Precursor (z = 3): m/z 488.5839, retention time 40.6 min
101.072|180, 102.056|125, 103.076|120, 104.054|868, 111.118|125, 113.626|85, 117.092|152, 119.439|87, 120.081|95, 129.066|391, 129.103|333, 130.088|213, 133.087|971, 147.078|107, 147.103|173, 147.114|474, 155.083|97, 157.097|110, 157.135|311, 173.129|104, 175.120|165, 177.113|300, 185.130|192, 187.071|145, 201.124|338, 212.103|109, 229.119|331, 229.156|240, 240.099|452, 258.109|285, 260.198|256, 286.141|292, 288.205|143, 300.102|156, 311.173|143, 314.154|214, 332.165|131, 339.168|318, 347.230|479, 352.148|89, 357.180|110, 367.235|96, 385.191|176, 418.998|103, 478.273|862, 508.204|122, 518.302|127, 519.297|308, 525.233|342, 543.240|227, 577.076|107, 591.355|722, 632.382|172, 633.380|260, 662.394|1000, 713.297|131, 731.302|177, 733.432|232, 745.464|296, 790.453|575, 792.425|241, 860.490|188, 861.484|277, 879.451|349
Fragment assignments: 101.072 is imm Q, 102.056 is a1, 104.054 is imm M, 129.066 is internal GA, 129.103 is y1-H2O, 130.088 is y1-NH3, 147.114 is y1, 157.135 is internal AL-CO, 173.129 is internal SI-CO, 185.130 is internal AL, 187.071 is internal EG, 201.124 is internal SI, 229.119 is internal VE, 240.099 is b2-H2O, 258.109 is b2, 260.198 is y2, 286.141 is internal VEG, 314.154 is internal LMS-H2O, 332.165 is internal LMS, 339.168 is b3-H2O, 347.230 is y3, 357.180 is b3, 478.273 is y4, 525.233 is b5-H2O, 543.240 is b5, 591.355 is y5, 662.394 is y6, 713.297 is b7-H2O, 731.302 is b7, 733.432 is y7, 790.453 is y8
Best match: EQVEGMGAALMSIK
Estimated confidence: 99%
Mods: none; Chemical formula: C61H106N16O21S2; Mass error: +9.5 ppm; Explained intensity: 63%; Protein: Nucleoprotein (NP, A0A6G9JWQ2); Location: 425-438; Protein's organism: Influenza B; Order not fixed by the main ion series: E1-Q2, E4-G5

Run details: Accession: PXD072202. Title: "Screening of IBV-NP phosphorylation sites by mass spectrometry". Species listed for the study: Influenza B virus and Influenza B virus (B/Yamanashi/61/2008). Sample details: strain: B/Yamanashi/61/2008; extract: in-gel tryptic digest. enzyme=trypsin. Which instrument? Q Exactive.